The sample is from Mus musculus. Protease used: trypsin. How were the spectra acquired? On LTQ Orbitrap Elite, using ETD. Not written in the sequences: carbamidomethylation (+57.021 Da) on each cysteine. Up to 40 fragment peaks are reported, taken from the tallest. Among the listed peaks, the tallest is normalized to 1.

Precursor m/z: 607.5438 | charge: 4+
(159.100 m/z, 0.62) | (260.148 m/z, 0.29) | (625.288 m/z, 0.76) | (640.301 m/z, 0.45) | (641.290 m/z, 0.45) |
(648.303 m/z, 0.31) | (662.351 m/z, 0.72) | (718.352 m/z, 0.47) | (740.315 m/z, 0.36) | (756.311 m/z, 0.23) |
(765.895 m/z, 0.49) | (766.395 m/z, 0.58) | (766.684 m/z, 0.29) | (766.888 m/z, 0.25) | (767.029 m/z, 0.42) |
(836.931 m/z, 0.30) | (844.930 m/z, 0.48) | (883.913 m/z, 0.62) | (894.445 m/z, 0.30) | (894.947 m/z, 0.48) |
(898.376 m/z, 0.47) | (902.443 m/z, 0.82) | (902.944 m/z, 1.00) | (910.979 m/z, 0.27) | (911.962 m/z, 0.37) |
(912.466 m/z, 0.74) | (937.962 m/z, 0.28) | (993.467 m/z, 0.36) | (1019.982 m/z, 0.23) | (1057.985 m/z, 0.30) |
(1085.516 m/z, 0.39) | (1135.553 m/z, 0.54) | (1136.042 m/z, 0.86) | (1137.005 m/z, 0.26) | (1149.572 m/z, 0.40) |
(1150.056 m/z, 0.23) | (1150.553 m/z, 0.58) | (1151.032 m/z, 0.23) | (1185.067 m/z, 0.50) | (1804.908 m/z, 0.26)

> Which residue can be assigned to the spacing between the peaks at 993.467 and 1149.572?
The peaks are 156.105 apart, matching arginine (R) with residue mass 156.101.

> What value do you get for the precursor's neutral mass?
The m/z less the proton mass (1.00728), all multiplied by 4, is 2426.146 Da.

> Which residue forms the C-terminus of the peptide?
R = arginine.

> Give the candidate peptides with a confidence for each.
#1 LSPYPSSPM[+15.9949]RRPQSADAYMTR (0.99)

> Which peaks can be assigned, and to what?
z1 = 159.100; z2 = 260.148; z5 = 625.288; z11 2+ = 640.301; c6 = 662.351; z12 2+ = 718.352; z6 = 740.315; c13 2+ = 765.895; c13 2+ isotope = 766.395; z20 3+ = 766.684; c15 2+ = 844.930; z15 2+ = 883.913; z8 = 898.376; c16 2+ = 902.443; c16 2+ isotope = 902.944; c17 2+ = 937.962; c9 = 993.467; c10 = 1149.572